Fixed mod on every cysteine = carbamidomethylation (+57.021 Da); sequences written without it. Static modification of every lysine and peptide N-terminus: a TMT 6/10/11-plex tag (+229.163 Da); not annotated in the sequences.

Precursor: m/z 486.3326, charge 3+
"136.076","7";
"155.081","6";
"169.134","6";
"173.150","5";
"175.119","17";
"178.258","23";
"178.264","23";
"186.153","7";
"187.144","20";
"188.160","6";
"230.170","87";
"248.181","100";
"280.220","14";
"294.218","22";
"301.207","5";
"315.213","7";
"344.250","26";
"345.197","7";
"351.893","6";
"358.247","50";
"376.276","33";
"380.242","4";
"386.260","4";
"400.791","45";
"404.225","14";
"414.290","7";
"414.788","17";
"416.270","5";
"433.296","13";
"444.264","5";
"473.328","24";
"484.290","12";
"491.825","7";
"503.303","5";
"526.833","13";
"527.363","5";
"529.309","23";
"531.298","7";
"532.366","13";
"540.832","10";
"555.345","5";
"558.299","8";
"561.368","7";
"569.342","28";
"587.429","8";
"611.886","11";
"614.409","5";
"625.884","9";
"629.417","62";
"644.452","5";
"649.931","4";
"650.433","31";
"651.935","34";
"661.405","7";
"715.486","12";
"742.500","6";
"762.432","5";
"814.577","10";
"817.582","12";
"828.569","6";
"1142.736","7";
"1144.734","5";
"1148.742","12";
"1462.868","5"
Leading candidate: KQLPGVK 99%
Modifications: only the fixed ones; Theoretical neutral mass: 1455.9746 Da; Precursor error: +1.0 ppm; Matched intensity: 33%; Bond coverage: 6 of 6; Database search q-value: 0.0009; Residues whose order the peaks leave open: none
Assigned peaks: tag ion 230.170 | b1^2+ 294.218 | y4^2+ 315.213 | b2^2+ 358.247 | y1 376.276 | b3^2+ 414.788 | b5^2+ 491.825 | y3 532.366 | b1 587.429 | y4 629.417 | b2 715.486 | y5 742.500 | b3 828.569

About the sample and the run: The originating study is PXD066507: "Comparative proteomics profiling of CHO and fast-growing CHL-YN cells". This sample is of Cricetulus griseus origin. Sample conditions: tmt channels: CHO-K1-IgG cells, CHL-YN-IgG cells, lung tissue (triplicates); fraction: 23. Proteins were digested with trypsin. Setup: Orbitrap Fusion Lumos, HCD.